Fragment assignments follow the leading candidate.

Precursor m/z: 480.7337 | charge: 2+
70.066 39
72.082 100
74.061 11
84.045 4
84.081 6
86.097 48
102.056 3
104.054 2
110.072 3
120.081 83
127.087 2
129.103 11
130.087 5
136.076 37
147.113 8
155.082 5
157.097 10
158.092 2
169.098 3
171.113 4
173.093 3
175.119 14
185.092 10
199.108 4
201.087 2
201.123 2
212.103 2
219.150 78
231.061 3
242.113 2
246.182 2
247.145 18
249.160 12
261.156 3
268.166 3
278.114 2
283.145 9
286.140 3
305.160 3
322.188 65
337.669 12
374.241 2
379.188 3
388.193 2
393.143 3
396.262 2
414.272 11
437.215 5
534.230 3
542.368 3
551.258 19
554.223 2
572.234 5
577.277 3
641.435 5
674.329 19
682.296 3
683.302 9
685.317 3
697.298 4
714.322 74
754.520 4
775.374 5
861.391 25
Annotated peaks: 175.119 [y1 +R]; 322.188 [y2 +F]; 437.215 [y3 +D]; 551.258 [y4 +N]; 714.322 [y5 +Y]; 861.391 [y6 +F]; 247.145 [b2 +VF]; 158.092 [y1-NH3]; 305.160 [y2-NH3]; 534.230 [y4-NH3]; 697.298 [y5-NH3]; 219.150 [a2]; 278.114 [internal YN]; 393.143 [internal YND]; 72.082 [V immonium]; 120.081 [F immonium]; 136.076 [Y immonium]
Best match: VFYNDFR [very strong, 99%]
Elemental formula: C46H61N11O12
Theoretical neutral mass: 959.4501 Da
Error: +2.8 ppm
Bonds covered: 6 of 6
Protein: Outer membrane protein assembly factor BamA (bamA, Q7N8N9)
Protein positions: 489-495
Species: Photorhabdus laumondii
Precursor neutral mass: 959.453 Da
Stretches of unproven order: none

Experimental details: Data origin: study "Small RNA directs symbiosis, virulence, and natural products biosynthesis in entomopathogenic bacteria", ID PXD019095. The sample analysed here came from Photorhabdus laumondii. Proteolytic enzyme: trypsin. Instrument: Q Exactive.